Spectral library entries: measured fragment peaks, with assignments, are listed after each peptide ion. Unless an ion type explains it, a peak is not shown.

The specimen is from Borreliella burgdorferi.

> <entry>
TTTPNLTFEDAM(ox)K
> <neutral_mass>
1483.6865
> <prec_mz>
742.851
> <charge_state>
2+
129.10;0.659 [y(1)-H2O]
130.09;0.324 [y(1)-NH3]
147.11;0.238 [y(1)]
175.11;0.269 [a(2)]
185.09;1.000 [b(2)-H2O]
203.10;0.217 [b(2)]
286.14;0.554 [b(3)-H2O]
294.15;0.163 [y(2)]
301.19;0.146 [y(3)-CH4SO]
325.19;0.431 [int. PNL]
365.19;0.286 [y(3)]
426.24;0.232 [int. TPNL]
480.21;0.300 [y(4)]
559.28;0.183 [y(10)-CH4SO++]
591.28;0.460 [y(10)++]
609.26;0.231 [y(5)]
692.33;0.289 [y(12)++]
756.33;0.532 [y(6)]
793.37;0.566 [y(7)-CH4SO]
857.37;0.832 [y(7)]
906.46;0.318 [y(8)-CH4SO]
970.46;0.404 [y(8)]
1020.50;0.292 [y(9)-CH4SO]
1084.50;0.437 [y(9)]
1117.56;0.972 [y(10)-CH4SO]
1181.55;0.943 [y(10)]
1218.60;0.147 [y(11)-CH4SO]
Certainty: 99%

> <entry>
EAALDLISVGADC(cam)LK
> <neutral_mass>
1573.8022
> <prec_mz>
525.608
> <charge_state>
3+
129.10;0.159 [y(1)-H2O]
147.11;0.029 [y(1)]
157.10;0.089 [int. VG]
159.11;0.180 [int. SV-CO]
173.09;0.036 [a(2)]
183.08;0.026 [b(2)-H2O]
183.11;0.024 [int. IS-H2O]
185.13;0.027 [int. AL]
187.11;0.055 [int. SV]
201.09;0.031 [b(2)]
201.12;0.051 [int. IS]
229.12;0.079 [int. LD]
254.11;0.025 [b(3)-H2O]
260.20;0.043 [y(2)]
272.12;0.049 [b(3)]
276.07;0.030 [int. DC(cam)]
300.16;0.152 [int. ALD]
342.20;0.055 [int. LDL]
347.10;0.023 [int. ADC(cam)]
367.20;0.067 [b(4)-H2O]
371.19;0.047 [int. AALD]
404.12;0.034 [int. GADC(cam)]
413.24;0.045 [int. ALDL]
420.23;0.088 [y(3)]
482.23;0.296 [b(5)-H2O]
500.24;0.194 [b(5)]
535.26;0.114 [y(4)]
585.33;0.040 [a(6)]
595.31;0.093 [b(6)-H2O]
606.29;0.130 [y(5)]
613.32;0.151 [b(6)]
663.31;1.000 [y(6)]
762.38;0.172 [y(7)]
795.43;0.041 [b(8)-H2O]
849.41;0.500 [y(8)]
962.50;0.037 [y(9)]
Certainty: 99%